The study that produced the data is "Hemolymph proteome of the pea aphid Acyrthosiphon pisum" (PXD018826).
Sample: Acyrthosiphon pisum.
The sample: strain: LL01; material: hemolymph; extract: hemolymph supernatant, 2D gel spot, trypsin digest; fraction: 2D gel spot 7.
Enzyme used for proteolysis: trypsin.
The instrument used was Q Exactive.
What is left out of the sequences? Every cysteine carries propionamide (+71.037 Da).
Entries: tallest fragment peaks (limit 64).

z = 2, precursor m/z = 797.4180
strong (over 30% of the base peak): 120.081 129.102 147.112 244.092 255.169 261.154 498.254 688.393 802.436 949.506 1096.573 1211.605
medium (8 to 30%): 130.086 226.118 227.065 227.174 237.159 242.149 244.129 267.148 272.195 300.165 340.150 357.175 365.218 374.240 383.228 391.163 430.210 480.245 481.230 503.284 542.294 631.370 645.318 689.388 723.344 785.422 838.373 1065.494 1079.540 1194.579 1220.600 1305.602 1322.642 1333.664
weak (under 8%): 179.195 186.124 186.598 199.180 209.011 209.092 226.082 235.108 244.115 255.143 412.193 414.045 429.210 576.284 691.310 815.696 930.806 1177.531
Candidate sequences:
  [+27.9949]-LLQDFFNGKELNK (prob. 85%)
Theoretical neutral mass: 1592.8199 Da
Mass error: +1.0 ppm
Intensity explained: 80%
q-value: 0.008
Measured neutral mass: 1592.821 Da
Order not fixed by the main ion series: L1-L2
Identified fragments: y1 (147.112) | y2 (261.154) | y3 (374.240) | y4 (503.284) | y5 (631.370) | y6 (688.393) | y7 (802.436) | y8 (949.506) | y9 (1096.573) | y10 (1211.605) | b2 (255.169) | b3 (383.228) | b4 (498.254) | b5 (645.318) | b10 (1220.600) | b11 (1333.664) | y1-H2O (129.102) | y1-NH3 (130.086) | y2-NH3 (244.129) | y7-NH3 (785.422) | y9-NH3 (1079.540) | y10-NH3 (1194.579) | y11-NH3 (1322.642) | b2-H2O (237.159) | b3-H2O (365.218) | b4-H2O (480.245) | b4-NH3 (481.230) | a2 (227.174) | internal GK (186.124) | internal LQ (242.149) | internal QD (244.092) | internal NGK (300.165) | internal LQD (357.175) | internal QDF (391.163) | internal NGKE (429.210) | Imm-F (120.081)